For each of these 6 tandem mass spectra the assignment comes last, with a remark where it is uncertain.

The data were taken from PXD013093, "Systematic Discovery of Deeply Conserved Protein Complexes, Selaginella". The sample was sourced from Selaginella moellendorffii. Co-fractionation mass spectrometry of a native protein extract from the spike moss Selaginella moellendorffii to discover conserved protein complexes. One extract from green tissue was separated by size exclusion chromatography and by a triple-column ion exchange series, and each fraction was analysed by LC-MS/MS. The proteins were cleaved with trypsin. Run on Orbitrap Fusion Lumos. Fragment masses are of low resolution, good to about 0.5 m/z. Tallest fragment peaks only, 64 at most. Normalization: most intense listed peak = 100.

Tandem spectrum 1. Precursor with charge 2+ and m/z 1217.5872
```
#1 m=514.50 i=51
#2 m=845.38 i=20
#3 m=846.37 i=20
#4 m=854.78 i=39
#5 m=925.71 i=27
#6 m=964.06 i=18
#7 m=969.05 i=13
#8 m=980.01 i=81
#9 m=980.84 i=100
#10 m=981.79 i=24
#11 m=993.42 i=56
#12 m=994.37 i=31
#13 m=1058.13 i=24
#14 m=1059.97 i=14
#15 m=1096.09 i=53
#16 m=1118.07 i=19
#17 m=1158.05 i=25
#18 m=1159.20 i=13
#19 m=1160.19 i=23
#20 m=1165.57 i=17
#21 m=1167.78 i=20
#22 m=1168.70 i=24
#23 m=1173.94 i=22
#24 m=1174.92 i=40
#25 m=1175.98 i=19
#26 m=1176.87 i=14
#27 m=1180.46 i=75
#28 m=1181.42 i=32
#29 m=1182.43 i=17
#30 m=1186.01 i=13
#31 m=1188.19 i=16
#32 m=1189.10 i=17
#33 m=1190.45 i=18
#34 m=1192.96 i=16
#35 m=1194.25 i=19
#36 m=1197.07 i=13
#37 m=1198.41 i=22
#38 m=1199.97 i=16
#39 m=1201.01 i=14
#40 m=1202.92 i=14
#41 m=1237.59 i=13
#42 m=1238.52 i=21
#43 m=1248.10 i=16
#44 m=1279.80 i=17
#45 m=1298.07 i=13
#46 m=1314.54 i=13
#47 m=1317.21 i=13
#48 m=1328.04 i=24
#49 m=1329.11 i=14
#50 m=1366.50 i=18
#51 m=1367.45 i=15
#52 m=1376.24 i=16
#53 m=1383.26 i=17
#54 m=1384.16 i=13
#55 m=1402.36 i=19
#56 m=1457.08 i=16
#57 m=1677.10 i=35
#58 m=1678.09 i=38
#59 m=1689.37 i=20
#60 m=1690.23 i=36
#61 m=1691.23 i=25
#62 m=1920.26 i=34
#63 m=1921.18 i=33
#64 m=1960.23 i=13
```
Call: FSLYFVGYEDSAEAPKDPIER isolated at M+1 - 40% or another sequence or form - 60%
Annotated peaks: y4 at 514.50; y7 at 854.78; y8 at 925.71; y12 at 1328.04; y13 at 1457.08; y15 at 1677.10; b17 at 1920.26; y12+i at 1329.11; y15+i at 1678.09; b17+i at 1921.18

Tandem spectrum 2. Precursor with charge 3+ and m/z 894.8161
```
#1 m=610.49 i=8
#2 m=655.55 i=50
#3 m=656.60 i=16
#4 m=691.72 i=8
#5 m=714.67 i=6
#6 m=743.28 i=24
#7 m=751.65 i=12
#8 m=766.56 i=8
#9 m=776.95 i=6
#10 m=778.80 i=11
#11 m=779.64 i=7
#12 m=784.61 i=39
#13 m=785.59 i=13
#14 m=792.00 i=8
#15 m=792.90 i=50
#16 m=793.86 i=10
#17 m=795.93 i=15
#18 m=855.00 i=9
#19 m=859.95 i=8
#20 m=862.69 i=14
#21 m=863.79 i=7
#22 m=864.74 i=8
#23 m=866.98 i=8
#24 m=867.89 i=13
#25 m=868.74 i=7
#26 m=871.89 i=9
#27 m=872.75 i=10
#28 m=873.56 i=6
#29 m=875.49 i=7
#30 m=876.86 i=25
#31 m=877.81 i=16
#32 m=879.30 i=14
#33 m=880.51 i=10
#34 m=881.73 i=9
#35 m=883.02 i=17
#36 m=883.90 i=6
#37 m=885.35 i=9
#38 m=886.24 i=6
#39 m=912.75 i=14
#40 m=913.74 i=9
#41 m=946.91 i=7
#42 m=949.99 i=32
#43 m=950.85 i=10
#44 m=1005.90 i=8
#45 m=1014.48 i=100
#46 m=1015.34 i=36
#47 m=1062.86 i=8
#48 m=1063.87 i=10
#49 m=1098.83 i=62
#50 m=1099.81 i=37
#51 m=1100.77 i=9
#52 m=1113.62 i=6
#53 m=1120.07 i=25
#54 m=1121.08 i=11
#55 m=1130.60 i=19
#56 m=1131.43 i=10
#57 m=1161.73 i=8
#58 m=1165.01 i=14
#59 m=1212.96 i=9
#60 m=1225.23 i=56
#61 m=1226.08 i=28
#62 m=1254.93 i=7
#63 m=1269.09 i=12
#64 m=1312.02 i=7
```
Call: STAYPAVKPVVVSAGGVWQEPNPISK isolated at M+1 - 90% or STAYPAVKPVVVSAGGVWQ[+0.9840]EPNPISK - 10%
Either deamidation, or the instrument picked a heavier isotope.
Theoretical neutral mass: 2680.4225 Da; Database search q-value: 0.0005; Species: Selaginella moellendorffii
Annotated peaks for the leading candidate: y6 at 655.55; y7 at 784.61; y8 at 912.75; y9 at 1098.83; y11 at 1254.93; y12 at 1312.02; y22(2+) at 1130.60; b11 at 1113.62; b12 at 1212.96; b15(2+) at 714.67; b16(2+) at 743.28; b17(2+) at 792.90; b19(2+) at 949.99; b20(2+) at 1014.48; b21(2+) at 1062.86; b22(2+) at 1120.07; y7-H2O at 766.56; b18-H2O(2+) at 876.86; y6+i at 656.60; y7+i at 785.59; y8+i at 913.74; y9+i at 1099.81

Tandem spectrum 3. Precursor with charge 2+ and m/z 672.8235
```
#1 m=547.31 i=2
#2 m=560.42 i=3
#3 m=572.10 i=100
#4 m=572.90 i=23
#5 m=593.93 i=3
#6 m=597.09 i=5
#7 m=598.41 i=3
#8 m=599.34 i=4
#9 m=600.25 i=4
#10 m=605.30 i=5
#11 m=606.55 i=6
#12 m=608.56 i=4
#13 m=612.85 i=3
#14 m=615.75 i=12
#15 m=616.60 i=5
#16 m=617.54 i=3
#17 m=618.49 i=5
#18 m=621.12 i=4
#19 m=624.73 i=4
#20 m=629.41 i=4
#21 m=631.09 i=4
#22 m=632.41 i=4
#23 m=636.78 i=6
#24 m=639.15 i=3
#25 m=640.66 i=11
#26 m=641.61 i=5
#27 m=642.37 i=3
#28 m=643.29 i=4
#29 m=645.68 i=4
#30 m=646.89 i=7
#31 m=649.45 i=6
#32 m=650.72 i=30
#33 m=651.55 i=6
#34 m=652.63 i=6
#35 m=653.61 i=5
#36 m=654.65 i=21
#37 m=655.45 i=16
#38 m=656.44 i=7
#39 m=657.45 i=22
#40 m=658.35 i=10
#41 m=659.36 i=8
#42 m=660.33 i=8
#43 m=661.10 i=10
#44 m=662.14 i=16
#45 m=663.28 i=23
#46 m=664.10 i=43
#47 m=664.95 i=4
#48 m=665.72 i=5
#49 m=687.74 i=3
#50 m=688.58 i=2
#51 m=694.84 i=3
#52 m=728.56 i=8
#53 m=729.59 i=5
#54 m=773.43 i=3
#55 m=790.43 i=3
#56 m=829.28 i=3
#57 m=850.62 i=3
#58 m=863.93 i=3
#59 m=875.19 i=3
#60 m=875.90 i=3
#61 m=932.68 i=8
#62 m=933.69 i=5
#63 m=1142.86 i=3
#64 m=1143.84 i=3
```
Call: NSPLGM[+15.9949]APEQQR isolated at M+1 - 98%
Theoretical neutral mass: 1342.6299 Da; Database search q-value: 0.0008
Annotated peaks: y4 at 560.42; y5 at 657.45; y6 at 728.56; y8 at 932.68; y10(2+) at 572.10; y11(2+) at 615.75; b6-H2O at 598.41; precursor-H2O(2+) at 663.28; y5+i at 658.35; y8+i at 933.69

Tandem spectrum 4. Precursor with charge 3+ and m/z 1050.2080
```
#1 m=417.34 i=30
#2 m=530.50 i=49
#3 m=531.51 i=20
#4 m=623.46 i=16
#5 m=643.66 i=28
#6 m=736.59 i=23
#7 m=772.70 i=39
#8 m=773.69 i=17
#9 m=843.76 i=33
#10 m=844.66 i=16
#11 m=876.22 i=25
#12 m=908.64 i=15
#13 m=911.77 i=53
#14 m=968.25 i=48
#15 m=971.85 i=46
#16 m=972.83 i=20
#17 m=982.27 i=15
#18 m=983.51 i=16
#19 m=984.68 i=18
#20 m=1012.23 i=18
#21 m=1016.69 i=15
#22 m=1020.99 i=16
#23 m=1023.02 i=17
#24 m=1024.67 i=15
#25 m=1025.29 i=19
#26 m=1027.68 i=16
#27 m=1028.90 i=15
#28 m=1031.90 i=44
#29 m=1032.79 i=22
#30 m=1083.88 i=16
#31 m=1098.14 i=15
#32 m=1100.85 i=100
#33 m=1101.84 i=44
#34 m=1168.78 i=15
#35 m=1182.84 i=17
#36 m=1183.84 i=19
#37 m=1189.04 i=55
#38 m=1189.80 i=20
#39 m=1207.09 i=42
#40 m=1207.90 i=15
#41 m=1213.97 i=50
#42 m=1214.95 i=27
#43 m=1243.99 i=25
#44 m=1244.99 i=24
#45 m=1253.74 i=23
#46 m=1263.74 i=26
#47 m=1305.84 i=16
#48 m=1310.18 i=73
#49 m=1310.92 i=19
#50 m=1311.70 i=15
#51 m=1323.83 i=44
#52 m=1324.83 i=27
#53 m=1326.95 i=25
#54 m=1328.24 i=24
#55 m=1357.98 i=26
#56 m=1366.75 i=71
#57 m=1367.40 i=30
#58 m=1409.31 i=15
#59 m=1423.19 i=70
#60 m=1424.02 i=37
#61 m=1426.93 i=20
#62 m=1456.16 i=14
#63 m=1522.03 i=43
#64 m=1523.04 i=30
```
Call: not identified

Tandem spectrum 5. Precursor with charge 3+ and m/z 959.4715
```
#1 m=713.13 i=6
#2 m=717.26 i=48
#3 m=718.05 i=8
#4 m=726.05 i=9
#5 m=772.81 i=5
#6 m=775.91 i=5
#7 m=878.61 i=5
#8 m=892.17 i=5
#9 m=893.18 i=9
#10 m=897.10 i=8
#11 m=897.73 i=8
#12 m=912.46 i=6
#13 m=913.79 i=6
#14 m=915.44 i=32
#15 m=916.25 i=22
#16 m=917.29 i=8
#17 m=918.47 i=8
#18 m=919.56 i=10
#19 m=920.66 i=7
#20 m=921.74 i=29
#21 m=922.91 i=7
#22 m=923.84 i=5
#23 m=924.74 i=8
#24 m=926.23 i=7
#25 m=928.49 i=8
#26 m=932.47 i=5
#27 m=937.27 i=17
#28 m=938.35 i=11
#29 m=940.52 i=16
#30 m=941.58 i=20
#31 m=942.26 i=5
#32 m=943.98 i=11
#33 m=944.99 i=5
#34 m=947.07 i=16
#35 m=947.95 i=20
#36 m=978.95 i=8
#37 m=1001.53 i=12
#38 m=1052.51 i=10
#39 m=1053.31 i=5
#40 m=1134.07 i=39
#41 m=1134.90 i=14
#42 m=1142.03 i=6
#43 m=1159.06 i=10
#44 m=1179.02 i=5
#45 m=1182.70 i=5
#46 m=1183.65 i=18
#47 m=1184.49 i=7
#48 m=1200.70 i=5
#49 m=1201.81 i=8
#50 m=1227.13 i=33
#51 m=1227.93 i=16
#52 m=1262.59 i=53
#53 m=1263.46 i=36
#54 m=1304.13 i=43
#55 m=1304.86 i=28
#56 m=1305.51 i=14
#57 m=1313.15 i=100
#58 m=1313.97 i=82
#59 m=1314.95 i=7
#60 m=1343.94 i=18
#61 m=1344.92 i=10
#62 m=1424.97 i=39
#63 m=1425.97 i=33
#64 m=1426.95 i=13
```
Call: not identified

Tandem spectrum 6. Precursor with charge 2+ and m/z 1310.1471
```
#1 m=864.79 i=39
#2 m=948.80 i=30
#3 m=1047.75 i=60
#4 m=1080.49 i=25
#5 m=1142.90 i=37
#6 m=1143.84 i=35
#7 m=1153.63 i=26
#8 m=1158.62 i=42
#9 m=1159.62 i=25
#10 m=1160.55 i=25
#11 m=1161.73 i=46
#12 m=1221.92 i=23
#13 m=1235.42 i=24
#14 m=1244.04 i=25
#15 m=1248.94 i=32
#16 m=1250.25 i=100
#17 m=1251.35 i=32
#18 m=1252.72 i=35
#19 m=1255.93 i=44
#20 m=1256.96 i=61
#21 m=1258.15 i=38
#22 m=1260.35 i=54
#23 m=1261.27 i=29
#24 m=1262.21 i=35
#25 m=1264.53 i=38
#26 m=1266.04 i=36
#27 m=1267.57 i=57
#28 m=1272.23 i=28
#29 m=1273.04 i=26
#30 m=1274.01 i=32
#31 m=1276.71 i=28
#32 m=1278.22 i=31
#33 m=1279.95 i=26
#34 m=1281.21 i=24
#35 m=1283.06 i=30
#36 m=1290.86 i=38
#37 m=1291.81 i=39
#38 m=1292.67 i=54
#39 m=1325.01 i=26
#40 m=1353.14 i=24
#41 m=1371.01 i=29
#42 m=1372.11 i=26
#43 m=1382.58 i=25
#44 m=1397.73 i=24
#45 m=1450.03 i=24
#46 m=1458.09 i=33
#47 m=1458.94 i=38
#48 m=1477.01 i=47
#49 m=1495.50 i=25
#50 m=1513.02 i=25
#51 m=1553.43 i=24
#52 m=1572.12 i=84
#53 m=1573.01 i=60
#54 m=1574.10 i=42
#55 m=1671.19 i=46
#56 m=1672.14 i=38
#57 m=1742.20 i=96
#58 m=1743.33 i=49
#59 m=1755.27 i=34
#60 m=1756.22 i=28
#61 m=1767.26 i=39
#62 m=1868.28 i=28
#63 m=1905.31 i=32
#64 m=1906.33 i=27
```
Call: HFTVQTYAVNSDIYDIQAEIYK isolated at M+1 - 90%
Theoretical neutral mass: 2617.2700 Da; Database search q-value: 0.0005
Annotated peaks: y7 at 864.79; y9 at 1142.90; y10 at 1255.93; y11 at 1371.01; y12 at 1458.09; y13 at 1572.12; y14 at 1671.19; y15 at 1742.20; y16 at 1905.31; b8 at 948.80; b9 at 1047.75; b10 at 1161.73; b11 at 1248.94; b13 at 1477.01; b15 at 1755.27; b16 at 1868.28; y11+i at 1372.11; y13+i at 1573.01; y14+i at 1672.14; y15+i at 1743.33; b15+i at 1756.22; y16+i at 1906.33